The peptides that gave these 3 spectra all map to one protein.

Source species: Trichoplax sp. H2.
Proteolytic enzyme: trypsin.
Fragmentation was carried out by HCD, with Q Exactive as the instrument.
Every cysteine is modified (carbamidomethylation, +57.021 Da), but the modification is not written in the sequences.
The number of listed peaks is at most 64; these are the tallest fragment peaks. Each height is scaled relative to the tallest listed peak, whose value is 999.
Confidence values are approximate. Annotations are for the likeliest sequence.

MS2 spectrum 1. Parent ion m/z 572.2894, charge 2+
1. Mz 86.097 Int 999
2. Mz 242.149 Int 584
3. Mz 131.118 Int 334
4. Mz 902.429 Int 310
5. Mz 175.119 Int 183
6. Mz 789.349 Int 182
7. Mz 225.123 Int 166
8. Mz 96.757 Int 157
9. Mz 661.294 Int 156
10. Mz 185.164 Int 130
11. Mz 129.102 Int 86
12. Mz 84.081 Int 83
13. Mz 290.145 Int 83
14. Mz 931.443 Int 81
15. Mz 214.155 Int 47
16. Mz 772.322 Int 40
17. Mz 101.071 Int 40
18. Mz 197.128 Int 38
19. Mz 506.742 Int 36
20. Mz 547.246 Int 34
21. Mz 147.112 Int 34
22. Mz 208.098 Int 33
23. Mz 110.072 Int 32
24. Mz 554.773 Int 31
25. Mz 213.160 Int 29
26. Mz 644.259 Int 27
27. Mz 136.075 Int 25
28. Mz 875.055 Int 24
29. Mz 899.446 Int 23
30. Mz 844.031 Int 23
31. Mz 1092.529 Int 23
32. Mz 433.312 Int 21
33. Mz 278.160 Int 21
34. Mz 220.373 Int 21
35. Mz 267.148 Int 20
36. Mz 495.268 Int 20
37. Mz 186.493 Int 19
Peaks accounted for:
175.12,y1
290.15,y2
547.25,y4
661.29,y5
789.35,y6
902.43,y7
242.15,b2
644.26,y5-NH3
772.32,y6-NH3
506.74,y8-H2O(2+)
225.12,b2-NH3
214.16,a2
86.10,immonium L/I
101.07,immonium Q
Sequence: LQIQNQEDR
P(correct): 99%

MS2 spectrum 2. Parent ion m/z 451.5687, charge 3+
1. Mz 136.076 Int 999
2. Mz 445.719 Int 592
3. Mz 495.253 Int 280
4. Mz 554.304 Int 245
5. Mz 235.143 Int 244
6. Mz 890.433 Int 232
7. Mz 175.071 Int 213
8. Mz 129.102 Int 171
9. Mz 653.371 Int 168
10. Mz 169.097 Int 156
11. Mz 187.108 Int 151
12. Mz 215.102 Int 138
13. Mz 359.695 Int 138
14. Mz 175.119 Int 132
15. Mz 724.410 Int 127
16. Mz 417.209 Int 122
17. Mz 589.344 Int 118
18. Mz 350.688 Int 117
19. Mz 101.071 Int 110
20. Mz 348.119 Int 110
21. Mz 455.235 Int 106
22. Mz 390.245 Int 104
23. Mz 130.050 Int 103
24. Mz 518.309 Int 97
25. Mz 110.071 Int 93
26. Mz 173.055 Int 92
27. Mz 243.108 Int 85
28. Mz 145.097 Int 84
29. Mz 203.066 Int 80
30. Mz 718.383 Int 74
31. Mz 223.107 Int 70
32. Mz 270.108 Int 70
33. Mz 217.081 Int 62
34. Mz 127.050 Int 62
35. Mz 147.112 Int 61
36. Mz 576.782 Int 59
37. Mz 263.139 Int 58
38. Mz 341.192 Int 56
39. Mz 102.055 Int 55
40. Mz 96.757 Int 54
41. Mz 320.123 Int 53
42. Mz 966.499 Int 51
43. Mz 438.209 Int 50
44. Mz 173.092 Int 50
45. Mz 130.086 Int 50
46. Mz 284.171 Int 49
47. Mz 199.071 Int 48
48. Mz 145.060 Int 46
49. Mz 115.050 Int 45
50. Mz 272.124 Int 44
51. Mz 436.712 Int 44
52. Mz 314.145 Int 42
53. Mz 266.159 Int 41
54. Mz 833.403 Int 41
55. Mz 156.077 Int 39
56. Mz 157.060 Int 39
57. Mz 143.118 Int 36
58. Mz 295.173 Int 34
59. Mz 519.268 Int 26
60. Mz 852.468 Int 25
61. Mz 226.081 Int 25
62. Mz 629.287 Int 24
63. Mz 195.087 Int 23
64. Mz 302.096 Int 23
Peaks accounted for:
147.11,y1
284.17,y2
341.19,y3
455.24,y4
554.30,y5
653.37,y6
724.41,y7
852.47,y8
215.10,b2
629.29,b6
129.10,y1-H2O
130.09,y1-NH3
266.16,y2-H2O
438.21,y4-NH3
187.11,a2
314.15,ANQ internal
101.07,immonium Q
110.07,immonium H
Sequence: VDTANQAVVNGHK
P(correct): 99%

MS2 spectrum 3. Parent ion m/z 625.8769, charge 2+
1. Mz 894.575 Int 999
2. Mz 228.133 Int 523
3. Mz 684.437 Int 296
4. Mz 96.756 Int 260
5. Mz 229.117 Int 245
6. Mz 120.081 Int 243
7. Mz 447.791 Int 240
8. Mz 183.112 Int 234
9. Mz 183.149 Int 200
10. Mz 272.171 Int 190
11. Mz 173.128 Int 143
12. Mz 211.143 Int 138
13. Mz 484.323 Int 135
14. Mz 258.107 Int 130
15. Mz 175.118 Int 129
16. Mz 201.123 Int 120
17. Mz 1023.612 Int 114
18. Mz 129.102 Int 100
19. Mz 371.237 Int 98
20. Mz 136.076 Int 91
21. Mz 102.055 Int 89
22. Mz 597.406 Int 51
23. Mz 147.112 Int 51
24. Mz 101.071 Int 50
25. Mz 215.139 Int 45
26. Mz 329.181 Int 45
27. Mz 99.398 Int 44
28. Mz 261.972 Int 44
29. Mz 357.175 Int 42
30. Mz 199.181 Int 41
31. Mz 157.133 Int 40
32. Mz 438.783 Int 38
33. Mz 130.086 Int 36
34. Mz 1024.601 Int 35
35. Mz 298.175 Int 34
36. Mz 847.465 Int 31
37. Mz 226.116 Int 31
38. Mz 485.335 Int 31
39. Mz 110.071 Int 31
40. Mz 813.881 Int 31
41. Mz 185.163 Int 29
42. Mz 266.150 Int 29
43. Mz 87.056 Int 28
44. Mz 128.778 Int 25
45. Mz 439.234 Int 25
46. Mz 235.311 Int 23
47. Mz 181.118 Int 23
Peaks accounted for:
175.12,y1
272.17,y2
371.24,y3
484.32,y4
597.41,y5
684.44,y6
894.58,y8
447.79,y8(2+)
1023.61,y9
228.13,b3
357.18,b4
438.78,y8-H2O(2+)
101.07,a2
329.18,a4
173.13,IS-CO internal
183.11,IS-H2O internal
183.15,PI-CO internal
201.12,IS internal
211.14,PI internal
229.12,VE internal
298.18,PIS internal
102.06,immonium E
Sequence: GAVEPISIIVPR
P(correct): 99%

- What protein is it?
  Coronin (TRIADDRAFT_36434, B3S666, Trichoplax adhaerens).

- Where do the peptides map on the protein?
  VDTANQAVVNGHK (69-81), GAVEPISIIVPR (342-353), LQIQNQEDR (454-462).

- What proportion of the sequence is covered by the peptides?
  Together they cover 34 out of 477 residues (7%).